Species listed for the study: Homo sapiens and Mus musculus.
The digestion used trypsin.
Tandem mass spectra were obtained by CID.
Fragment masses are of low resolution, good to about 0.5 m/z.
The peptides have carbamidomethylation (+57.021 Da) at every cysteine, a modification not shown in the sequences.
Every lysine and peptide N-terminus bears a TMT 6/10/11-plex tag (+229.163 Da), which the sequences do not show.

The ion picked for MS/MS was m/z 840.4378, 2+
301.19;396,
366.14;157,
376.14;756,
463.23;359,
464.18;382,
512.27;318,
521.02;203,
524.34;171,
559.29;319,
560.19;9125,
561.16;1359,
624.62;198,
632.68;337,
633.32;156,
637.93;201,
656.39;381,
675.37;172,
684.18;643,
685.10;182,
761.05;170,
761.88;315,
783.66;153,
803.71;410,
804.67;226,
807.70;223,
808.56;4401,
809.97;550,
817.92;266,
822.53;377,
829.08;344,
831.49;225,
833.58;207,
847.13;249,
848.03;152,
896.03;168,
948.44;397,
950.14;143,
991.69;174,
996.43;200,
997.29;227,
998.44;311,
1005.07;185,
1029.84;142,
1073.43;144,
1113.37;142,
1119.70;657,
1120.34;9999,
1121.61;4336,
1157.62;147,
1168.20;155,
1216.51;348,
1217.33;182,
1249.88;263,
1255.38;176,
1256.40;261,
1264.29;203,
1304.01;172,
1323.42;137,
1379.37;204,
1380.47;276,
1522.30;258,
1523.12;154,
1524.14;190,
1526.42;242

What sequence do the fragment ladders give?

The precursor, m/z 840.4378 with charge state 2+, has neutral mass 1678.861 Da.

y series, reading in from the C-terminus, initial value water plus a proton (19.018):
y1 376.14: +357.12 = K(+229.16)
y2 463.23: +87.09 = S
y3 560.19: +96.96 = P
y(n) 996.43: +436.24 = an unresolved gap
y(n) 1216.51: +220.08 = maybe G + Y; order not shown
Whole peptide (MH+) minus the last y ion: 463.36 = maybe A + Y, or F + S, or H + P, or M(+15.99) + S, after taking off the terminal +229.16; order not shown

b series (read from the N-terminus; start 1.007, a proton):
b1 301.19: +300.18 = A with the terminal +229.16
b2 464.18: +162.99 = Y
b3 521.02: +56.84 = G
b4 684.18: +163.16 = Y
b6 948.44: +264.26 = maybe T + Y; order not shown
b8 1120.34: +171.90 = maybe A + T, or D + G; order not shown
Gap between the last b ion and the whole peptide (MH+, less water): 541.52 = an unresolved gap

Result: AYGY<gap 264.26><gap 171.90>PSK, incomplete where a mass is shown.

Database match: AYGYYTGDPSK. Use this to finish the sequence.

264.26: YT, 264.111 by calculation
171.90: GD, 172.048 by calculation
Whole peptide: calculated 1678.861 Da, measured 1678.861.

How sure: 99%
Peak labels:
376.14: y_1
463.23: y_2
560.19: y_3
996.43: y_7
1216.51: y_9
301.19: b_1
464.18: b_2
521.02: b_3
684.18: b_4
948.44: b_6
1120.34: b_8
656.39: a_4
831.49: prec-18^2+
561.16: y_3 iso1
685.10: b_4 iso1